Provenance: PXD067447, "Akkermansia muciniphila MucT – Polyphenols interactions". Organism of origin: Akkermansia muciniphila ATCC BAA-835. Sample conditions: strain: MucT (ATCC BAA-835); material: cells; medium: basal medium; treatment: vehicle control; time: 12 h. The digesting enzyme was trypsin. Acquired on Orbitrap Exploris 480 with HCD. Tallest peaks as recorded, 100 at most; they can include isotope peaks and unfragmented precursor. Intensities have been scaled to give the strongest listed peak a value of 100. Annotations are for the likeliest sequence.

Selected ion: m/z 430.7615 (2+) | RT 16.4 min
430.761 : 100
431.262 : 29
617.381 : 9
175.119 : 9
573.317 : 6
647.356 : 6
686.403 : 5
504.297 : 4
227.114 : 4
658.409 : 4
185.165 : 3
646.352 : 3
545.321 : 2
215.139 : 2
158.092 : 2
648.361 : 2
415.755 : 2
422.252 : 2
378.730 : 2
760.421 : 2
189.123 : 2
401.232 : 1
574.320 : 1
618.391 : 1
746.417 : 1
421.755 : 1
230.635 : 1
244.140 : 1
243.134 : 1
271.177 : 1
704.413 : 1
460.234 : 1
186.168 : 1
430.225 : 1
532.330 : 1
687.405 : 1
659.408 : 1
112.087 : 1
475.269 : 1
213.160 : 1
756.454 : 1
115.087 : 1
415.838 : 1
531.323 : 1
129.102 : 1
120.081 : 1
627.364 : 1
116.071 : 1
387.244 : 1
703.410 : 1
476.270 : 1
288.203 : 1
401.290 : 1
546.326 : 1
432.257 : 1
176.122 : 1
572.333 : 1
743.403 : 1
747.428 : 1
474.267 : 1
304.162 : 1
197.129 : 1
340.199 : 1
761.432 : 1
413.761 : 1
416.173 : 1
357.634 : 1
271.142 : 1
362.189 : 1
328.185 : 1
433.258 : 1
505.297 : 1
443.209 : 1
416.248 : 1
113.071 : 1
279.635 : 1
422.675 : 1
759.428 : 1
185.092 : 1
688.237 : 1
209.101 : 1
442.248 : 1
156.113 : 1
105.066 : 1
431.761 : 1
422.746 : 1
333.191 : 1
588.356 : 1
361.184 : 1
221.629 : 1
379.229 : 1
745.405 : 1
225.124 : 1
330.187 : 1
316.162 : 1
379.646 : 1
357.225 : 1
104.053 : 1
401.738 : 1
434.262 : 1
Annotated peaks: 175.12 (y1 +R), 288.20 (y2 +I), 401.29 (y3 +I), 504.30 (y4 +C), 617.38 (y5 +I), 387.24 (y6++ +R), 244.14 (b2 +SR), 357.23 (b3 +I), 460.23 (b4 +C), 573.32 (b5 +I), 686.40 (b6 +I), 158.09 (y1-NH3), 271.18 (y2-NH3), 756.45 (y6-NH3), 378.73 (y6-NH3++), 227.11 (b2-NH3), 340.20 (b3-NH3), 443.21 (b4-NH3), 545.32 (a5), 658.41 (a6), 421.76 (p-H2O++), 422.25 (p-NH3++), 430.76 (p++), 330.19 (internal ICI), 112.09 (imm(R-NH3)), 176.12 (y1 M+1), 379.23 (y6-NH3++ M+1), 431.26 (p++ M+1), 431.76 (p++ M+2), 505.30 (y4 M+1), 546.33 (a5 M+1), 574.32 (b5 M+1), 659.41 (a6 M+1), 687.41 (b6 M+1)
Assignment: SRICIIR
Confidence in the match: 99%
Competing matches: none close
Modifications: none | Monoisotopic mass: 859.5062 Da | Explained intensity: 78% | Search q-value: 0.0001 | Source protein: Large ribosomal subunit protein bL28 (rpmB, B2URC9) | Taxon: Akkermansia muciniphila | Measured neutral mass: 859.508 Da | Stretches of unproven order: none